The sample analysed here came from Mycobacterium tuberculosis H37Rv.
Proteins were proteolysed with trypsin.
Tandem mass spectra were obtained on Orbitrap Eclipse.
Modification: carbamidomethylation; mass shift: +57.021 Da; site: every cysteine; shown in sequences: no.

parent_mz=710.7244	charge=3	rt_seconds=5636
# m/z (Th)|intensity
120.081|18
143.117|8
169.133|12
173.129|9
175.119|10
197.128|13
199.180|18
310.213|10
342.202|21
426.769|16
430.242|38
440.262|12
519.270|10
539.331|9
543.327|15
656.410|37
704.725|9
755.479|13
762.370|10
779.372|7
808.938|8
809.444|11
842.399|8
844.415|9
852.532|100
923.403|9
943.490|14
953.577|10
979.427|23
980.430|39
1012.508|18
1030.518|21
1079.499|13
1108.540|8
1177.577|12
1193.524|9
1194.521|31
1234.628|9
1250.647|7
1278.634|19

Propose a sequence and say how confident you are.
AVTDRDVSVSFTPVLIPASR (99%)

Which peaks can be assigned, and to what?
120.081 -> Imm-F | 143.117 -> a2 | 169.133 -> internal PV-CO | 175.119 -> y1 | 197.128 -> internal PV | 310.213 -> internal PVL | 426.769 -> y8++ | 430.242 -> y4 | 543.327 -> y5 | 656.410 -> y6 | 704.725 -> prec-H2O+++ | 755.479 -> y7 | 844.415 -> b8 | 852.532 -> y8 | 943.490 -> b9 | 953.577 -> y9 | 1012.508 -> b10-H2O | 1030.518 -> b10 | 1177.577 -> b11 | 1250.647 -> a12 | 1278.634 -> b12
Apparently also in the isolation window: LLDVGCGWGGMVR (2+), giving 342.202 -> b3 | 519.270 -> y5 | 762.370 -> y7 | 979.427 -> y9 | 1193.524 -> y11